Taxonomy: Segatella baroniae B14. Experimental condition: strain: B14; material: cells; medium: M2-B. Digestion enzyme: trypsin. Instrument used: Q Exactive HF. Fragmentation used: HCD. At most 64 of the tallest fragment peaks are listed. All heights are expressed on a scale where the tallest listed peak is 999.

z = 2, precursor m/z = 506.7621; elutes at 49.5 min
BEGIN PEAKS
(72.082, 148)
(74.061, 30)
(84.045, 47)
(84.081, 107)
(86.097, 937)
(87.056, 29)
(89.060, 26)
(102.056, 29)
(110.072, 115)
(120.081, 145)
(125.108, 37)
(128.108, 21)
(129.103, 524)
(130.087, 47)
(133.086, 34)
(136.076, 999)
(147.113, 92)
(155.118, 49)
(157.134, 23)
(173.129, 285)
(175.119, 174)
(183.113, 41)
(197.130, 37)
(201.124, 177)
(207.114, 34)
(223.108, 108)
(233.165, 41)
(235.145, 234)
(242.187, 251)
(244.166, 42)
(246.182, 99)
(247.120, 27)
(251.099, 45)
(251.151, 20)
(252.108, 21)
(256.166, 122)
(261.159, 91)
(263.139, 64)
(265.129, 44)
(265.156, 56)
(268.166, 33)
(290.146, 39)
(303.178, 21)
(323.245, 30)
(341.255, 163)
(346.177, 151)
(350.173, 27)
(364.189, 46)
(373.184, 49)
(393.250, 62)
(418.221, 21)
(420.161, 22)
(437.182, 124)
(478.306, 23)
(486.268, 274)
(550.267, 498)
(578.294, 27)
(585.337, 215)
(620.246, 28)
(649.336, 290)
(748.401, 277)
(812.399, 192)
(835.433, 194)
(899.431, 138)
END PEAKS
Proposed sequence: LSYVLM[Oxidation]DR
Estimated confidence: firm, 99%
Theoretical neutral mass: 1011.5059 Da
Explained intensity: 66%
Bond coverage: 7 of 7
Taxon: Segatella baroniae
Precursor neutral mass: 1011.510 Da
Peak assignments: y1 175.119, y2 290.146, y3 437.182, y4 550.267, y5 649.336, y6 812.399, y7 899.431, b2 201.124, b3 364.189, y3-CH4SO 373.184, y4-CH4SO 486.268, y5-CH4SO 585.337, y6-CH4SO 748.401, y7-CH4SO 835.433, b2-H2O 183.113, b3-H2O 346.177, a2 173.129, int YV-CO 235.145, int YV 263.139, int SYV 350.173, immonium V 72.082, immonium L/I 86.097, immonium Y 136.076